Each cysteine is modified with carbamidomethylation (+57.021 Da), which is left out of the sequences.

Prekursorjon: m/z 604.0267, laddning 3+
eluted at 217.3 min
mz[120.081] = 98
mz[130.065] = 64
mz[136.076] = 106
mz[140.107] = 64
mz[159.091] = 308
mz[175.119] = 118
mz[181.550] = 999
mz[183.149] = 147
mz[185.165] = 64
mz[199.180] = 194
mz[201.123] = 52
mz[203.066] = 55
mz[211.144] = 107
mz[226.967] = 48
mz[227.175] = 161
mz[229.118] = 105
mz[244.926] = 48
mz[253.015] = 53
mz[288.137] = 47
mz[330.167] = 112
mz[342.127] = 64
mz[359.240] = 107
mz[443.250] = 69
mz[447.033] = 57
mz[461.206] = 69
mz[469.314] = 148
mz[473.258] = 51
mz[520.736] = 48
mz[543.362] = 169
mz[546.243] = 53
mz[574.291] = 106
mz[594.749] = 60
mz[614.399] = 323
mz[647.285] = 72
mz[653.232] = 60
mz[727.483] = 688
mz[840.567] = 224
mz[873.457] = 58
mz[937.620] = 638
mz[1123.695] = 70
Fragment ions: [(175.12, "y1 +R"), (359.24, "y3 +LA"), (543.36, "y4 +K(+56.03)"), (614.40, "y5 +A"), (727.48, "y6 +I"), (840.57, "y7 +I"), (937.62, "y8 +P"), (469.31, "y8^2"), (1123.70, "y9 +W"), (227.18, "b2 +IL"), (443.25, "b4 +TD"), (873.46, "b7 +IMW"), (199.18, "a2"), (183.15, "int PI-CO"), (201.12, "int DI-CO"), (211.14, "int PI"), (229.12, "int DI"), (330.17, "int LTD"), (461.21, "int TDIM"), (159.09, "Imm-W")]
Candidates: {"ILTDIMWPIIAK(+56.03)LAR": 0.90}
Monoisotopic mass: 1809.0586 Da; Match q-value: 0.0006; Protein: Bifunctional coenzyme A synthase (COASY, Q13057); Species: Homo sapiens

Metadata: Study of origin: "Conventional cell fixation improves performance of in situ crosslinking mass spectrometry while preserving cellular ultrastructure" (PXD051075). Species in the dataset: Escherichia coli and Homo sapiens. Sample details: strain: A549; material: cells; treatment: no fixation; dose: 1 mM labeling reagent; time: 30 min labeling; medium: Ham's F-12K with 10% FBS. Protein cleavage by trypsin. Measured on Orbitrap Eclipse (HCD).